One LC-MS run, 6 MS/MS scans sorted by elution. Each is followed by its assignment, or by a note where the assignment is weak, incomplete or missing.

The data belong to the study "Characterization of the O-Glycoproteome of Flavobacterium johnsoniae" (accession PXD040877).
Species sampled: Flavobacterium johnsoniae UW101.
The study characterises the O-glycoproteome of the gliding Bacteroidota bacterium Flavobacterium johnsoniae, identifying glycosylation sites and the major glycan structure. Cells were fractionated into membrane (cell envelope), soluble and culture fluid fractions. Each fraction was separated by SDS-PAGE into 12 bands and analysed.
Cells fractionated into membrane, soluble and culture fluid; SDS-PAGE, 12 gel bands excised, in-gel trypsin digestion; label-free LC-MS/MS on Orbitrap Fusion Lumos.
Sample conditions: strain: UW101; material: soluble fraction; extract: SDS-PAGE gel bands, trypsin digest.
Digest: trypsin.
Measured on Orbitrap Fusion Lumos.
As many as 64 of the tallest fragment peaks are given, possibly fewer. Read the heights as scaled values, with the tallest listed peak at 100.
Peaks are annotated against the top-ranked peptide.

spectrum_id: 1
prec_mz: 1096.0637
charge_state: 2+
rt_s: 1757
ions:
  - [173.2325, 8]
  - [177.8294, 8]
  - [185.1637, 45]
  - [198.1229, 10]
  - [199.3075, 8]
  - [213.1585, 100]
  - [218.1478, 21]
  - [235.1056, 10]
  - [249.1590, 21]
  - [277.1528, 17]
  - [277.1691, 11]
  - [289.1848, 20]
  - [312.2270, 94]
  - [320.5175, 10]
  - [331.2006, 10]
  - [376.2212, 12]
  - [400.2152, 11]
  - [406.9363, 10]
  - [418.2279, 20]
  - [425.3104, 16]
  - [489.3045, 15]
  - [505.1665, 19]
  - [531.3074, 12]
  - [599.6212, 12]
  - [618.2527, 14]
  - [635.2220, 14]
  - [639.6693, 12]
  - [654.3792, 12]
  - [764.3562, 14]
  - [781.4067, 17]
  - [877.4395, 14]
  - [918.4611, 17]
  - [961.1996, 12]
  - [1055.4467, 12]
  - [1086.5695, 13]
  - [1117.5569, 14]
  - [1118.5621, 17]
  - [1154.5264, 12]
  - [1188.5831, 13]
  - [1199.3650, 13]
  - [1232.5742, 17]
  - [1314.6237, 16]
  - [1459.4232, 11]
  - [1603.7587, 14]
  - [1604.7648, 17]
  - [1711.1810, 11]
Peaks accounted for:
218.1478 y2 +AK
289.1848 y3 +A
418.2279 y4 +E
531.3074 y5 +I
781.4067 y7 +SY
918.4611 y8 +H
1117.5569 y10 +AQ
1232.5742 y11 +D
1603.7587 y15
213.1585 b2 +LV
312.2270 b3 +V
425.3104 b4 +L
400.2152 y4-18
185.1637 a2
235.1056 internal YA
249.1590 internal LY-28
277.1528 internal LY
376.2212 internal VLY
1118.5621 y10 13C
1604.7648 y15 13C
Possible identities:
1. LVVLYAGN(deam)KDAQHSYIEAAK - 90%

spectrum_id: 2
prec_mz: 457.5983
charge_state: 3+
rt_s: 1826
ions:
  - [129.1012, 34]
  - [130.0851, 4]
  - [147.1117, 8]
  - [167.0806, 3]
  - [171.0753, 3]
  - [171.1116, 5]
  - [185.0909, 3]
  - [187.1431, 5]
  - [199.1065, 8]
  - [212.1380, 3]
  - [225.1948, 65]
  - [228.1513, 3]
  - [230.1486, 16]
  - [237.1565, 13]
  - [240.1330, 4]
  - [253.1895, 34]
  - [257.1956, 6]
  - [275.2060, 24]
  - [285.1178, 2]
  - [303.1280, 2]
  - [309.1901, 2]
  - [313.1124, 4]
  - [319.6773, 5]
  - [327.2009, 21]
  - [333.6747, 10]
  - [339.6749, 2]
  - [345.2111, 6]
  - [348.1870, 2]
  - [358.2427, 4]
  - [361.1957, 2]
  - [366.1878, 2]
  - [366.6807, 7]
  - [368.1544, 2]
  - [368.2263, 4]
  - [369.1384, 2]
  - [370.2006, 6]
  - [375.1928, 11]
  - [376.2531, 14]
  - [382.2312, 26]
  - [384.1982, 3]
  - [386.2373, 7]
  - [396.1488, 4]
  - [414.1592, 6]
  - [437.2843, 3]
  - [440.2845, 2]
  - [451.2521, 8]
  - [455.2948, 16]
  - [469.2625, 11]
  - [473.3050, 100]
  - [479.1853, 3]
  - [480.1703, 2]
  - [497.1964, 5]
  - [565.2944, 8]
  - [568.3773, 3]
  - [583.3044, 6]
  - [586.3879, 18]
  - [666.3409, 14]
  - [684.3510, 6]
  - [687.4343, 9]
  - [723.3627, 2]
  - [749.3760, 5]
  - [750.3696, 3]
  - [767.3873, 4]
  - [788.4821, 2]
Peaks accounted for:
147.1117 y1 +K
275.2060 y2 +K
376.2531 y3 +T
473.3050 y4 +P
237.1565 y4^2+
586.3879 y5 +I
687.4343 y6 +T
788.4821 y7 +T
253.1895 b2 +(+26)-LI
382.2312 b3 +E
469.2625 b4 +S
583.3044 b5 +N
684.3510 b6 +T
129.1012 y1-18
130.0851 y1-17
257.1956 y2-18
358.2427 y3-18
455.2948 y4-18
228.1513 y4-18^2+
568.3773 y5-18
451.2521 b4-18
565.2944 b5-18
666.3409 b6-18
767.3873 b7-18
225.1948 a2
171.1116 internal PT-28
199.1065 internal PT
212.1380 internal TK-18
230.1486 internal TK
285.1178 internal SNT-18
303.1280 internal SNT
309.1901 internal PTK-18
327.2009 internal PTK
440.2845 internal IPTK
Possible identities:
1. (+26)-LIESNTTIPTKK - 90%

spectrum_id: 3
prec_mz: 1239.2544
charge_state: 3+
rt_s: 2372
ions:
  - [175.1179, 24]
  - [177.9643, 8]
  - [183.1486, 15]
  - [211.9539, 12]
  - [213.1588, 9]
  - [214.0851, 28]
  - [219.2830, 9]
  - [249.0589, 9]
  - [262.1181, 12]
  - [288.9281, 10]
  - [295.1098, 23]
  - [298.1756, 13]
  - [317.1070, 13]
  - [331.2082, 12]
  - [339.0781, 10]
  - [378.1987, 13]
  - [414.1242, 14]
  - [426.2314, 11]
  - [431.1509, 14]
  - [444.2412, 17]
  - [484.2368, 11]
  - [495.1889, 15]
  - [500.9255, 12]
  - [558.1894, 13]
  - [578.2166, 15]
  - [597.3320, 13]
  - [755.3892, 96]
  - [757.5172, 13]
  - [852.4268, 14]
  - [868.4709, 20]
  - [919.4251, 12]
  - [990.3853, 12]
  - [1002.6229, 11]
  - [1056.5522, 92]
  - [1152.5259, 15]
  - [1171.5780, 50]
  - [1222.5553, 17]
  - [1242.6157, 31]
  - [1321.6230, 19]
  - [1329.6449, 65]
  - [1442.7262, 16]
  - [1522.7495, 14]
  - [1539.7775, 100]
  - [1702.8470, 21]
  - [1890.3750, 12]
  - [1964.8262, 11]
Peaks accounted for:
175.1179 y1 +R
755.3892 y6
378.1987 y6^2+
868.4709 y7 +L
1056.5522 y9 +ST
1171.5780 y10 +D
1242.6157 y11 +A
1329.6449 y12 +S
1442.7262 y13 +I
1539.7775 y14 +P
1702.8470 y15 +Y
295.1098 b2 +FM(ox)
495.1889 b4 +AE
1222.5553 b11
1321.6230 b12 +V
426.2314 y7-17^2+
1522.7495 y14-17
262.1181 internal FN
298.1756 internal PIS
317.1070 internal SND
431.1509 internal NSND
484.2368 internal PISAD
Possible identities:
1. FM(ox)AEMKPNSVAVFNSNDIYPISADSTLPFAQHR via the M+2 peak - 75%
2. FM(ox)AEMKPNSVAVFNSN(deam)DIYPISADSTLPFAQHR via the M+1 peak - 5%
3. FM(ox)AEMKPNSVAVFN(deam)SNDIYPISADSTLPFAQHR via the M+1 peak - 5%
Either deamidation, or the instrument picked a heavier isotope.

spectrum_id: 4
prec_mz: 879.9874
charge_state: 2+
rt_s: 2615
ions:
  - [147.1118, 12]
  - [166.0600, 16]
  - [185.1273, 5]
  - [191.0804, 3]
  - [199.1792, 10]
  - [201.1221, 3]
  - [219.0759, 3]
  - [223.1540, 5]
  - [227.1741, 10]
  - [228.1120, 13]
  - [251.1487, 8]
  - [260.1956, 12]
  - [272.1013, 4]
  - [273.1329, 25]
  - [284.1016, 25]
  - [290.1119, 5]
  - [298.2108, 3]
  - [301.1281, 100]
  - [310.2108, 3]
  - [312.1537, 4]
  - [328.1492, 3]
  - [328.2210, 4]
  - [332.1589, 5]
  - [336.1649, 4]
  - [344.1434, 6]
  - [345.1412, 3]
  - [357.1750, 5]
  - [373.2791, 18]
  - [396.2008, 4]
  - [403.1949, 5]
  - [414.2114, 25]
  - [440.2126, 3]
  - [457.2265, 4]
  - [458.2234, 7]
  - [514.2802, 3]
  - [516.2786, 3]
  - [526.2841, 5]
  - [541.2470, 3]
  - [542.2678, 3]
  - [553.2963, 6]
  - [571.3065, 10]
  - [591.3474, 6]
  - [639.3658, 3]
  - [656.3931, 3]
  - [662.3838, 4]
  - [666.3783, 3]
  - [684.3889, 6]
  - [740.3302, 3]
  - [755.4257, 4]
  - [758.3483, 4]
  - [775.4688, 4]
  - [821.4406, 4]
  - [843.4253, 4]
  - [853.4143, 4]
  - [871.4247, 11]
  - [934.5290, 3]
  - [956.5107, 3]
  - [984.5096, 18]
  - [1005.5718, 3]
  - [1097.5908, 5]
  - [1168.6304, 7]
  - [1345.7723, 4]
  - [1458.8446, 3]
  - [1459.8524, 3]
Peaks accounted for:
147.1118 y1 +K
260.1956 y2 +L
373.2791 y3 +I
591.3474 y4 +W(diox)
662.3838 y5 +A
775.4688 y6 +L
1345.7723 y12
1458.8446 y13 +L
301.1281 b2 +YH
414.2114 b3 +L
542.2678 b5 +GA
758.3483 b7 +DT
871.4247 b8 +L
984.5096 b9 +L
1097.5908 b10 +L
1168.6304 b11 +A
396.2008 b3-18
740.3302 b7-18
853.4143 b8-18
273.1329 a2
956.5107 a9
185.1273 internal LA
199.1792 internal LL-28
223.1540 internal HL-28
227.1741 internal LL
251.1487 internal HL
290.1119 internal AW(diox)
298.2108 internal LLA
310.2108 internal TLL-18
328.2210 internal TLL
332.1589 internal W(diox)I
345.1412 internal GADT
357.1750 internal LGAD
403.1949 internal LAW(diox)
516.2786 internal LLAW(diox)
1459.8524 y13 13C
Possible identities:
1. YHLGADTLLLAW(diox)ILK - 90%

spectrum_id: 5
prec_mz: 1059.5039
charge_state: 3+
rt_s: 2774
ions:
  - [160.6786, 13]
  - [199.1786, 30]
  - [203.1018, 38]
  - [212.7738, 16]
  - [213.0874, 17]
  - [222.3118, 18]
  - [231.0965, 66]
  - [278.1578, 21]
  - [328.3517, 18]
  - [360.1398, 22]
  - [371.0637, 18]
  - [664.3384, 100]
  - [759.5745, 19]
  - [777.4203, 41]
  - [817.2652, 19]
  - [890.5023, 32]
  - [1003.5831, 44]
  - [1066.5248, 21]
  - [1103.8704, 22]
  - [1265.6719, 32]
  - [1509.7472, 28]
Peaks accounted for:
664.3384 y5
777.4203 y6 +I
890.5023 y7 +L
1003.5831 y8 +I
1265.6719 y10 +FD
1509.7472 y12 +N(deam)E
231.0965 b2 +TE
360.1398 b3 +E
213.0874 b2-18
203.1018 a2
Possible identities:
1. TEESESTAVTEEVFKN(deam)EFDILIPQTYR - 90%

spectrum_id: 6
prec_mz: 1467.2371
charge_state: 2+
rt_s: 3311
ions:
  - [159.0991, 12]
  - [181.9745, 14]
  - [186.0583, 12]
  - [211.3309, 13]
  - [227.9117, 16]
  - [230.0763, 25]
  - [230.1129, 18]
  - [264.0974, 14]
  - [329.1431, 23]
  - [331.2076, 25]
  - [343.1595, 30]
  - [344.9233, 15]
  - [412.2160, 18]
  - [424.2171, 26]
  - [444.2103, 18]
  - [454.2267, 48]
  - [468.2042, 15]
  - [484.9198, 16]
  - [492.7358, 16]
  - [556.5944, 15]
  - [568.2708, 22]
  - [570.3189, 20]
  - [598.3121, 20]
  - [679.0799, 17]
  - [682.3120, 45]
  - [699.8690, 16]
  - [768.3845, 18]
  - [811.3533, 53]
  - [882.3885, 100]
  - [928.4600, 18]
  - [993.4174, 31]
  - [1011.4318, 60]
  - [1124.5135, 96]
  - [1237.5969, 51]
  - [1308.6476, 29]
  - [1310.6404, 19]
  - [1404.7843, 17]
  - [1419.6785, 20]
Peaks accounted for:
454.2267 y4
568.2708 y5 +N
682.3120 y6 +N
811.3533 y7 +E
882.3885 y8 +A
1011.4318 y9 +E
1124.5135 y10 +L
1237.5969 y11 +I
598.3121 b6
928.4600 b9 +TQT
993.4174 y9-18
1419.6785 y13-17
468.2042 b5-17
570.3189 a6
230.0763 internal N(deam)N
230.1129 internal TQ
329.1431 internal VN(deam)N
343.1595 internal N(deam)NI
Possible identities:
1. GVVN(deam)NITQTIQSIQQAILEAENNSGYK - 45%
2. GVVNN(deam)ITQTIQSIQQAILEAENNSGYK - 40%